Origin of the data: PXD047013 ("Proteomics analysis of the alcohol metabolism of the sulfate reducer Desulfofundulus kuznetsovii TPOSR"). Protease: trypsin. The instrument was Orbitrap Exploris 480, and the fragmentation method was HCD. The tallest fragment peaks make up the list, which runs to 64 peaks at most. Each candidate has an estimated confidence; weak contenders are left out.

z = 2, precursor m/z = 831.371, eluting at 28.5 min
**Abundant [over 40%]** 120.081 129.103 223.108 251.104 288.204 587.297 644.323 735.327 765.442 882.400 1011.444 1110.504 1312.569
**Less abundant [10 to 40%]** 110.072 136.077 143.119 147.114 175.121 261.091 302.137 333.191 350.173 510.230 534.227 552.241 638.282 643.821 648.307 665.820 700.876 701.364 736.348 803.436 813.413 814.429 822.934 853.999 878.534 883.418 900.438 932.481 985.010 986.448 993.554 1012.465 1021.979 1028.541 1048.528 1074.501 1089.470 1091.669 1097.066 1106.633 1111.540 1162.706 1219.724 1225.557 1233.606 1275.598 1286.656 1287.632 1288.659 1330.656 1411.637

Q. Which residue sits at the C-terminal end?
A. Arginine, symbol R.

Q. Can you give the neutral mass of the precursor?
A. 1660.727 Da, which is the difference m/z − 1.00728 multiplied by 2.

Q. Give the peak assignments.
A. 175.121 (y_1 +R), 333.191 (y_3 +AS), 648.307 (y_6 +AED), 735.327 (y_7 +S), 882.400 (y_8 +F), 1011.444 (y_9 +E), 1110.504 (y_10 +V), 1225.557 (y_11 +D), 1312.569 (y_12 +S), 1411.637 (y_13 +V), 251.104 (b_2 +SY), 350.173 (b_3 +V), 552.241 (b_5 +SD), 534.227 (b_5-H2O), 223.108 (a_2), 302.137 (VSD internal), 120.081 (imm(F)), 136.077 (imm(Y))

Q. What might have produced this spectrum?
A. SYVSDVEFSAEDASR 0.99

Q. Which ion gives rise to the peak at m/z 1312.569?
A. The peak at m/z 1312.569 is the ion y_12, which here means the last 12 residues (SDVEFSAEDASR), charge 1+.

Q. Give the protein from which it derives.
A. 2-isopropylmalate synthase (leuA, A0A6N7IPZ7, Desulfofundulus thermobenzoicus), residues 131 to 145; it is shared, with other genes numbering 1.

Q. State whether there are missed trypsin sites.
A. Missed cleavages: none.

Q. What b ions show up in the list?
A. b2, b3 and b5.